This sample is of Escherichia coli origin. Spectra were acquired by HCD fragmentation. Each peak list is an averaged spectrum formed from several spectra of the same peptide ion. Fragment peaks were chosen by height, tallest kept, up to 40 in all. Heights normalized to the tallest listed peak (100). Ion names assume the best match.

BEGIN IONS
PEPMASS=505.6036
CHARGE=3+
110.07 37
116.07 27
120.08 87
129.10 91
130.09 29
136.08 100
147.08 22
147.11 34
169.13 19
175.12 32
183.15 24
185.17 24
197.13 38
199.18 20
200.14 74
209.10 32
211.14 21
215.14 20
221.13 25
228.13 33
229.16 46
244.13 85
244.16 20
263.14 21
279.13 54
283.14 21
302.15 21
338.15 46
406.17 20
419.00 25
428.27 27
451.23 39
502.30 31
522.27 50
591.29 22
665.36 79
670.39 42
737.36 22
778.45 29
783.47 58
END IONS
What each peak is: {"imm. Y": 136.08, "y1-H2O": 129.10, "y5": 665.36, "b5": 522.27, "b3": 338.15, "b4": 451.23, "imm. H": 110.07, "y1": 147.11, "b2": 209.10, "y4": 502.30, "y1-NH3": 130.09, "y6": 778.45, "b6-H2O": 591.29, "b7": 737.36, "internal YNQ": 406.17}
Call: AHELASQIYNQLK
Match confidence: 99%
Next best: none close
Molecular formula: C67H107N19O21; Calculated mass: 1513.7889 Da; Share of listed intensity explained: 43%; Backbone bonds with an ion: 8 of 12; Residues the ladder does not order: A1-H2, S6-Q7, N10-L12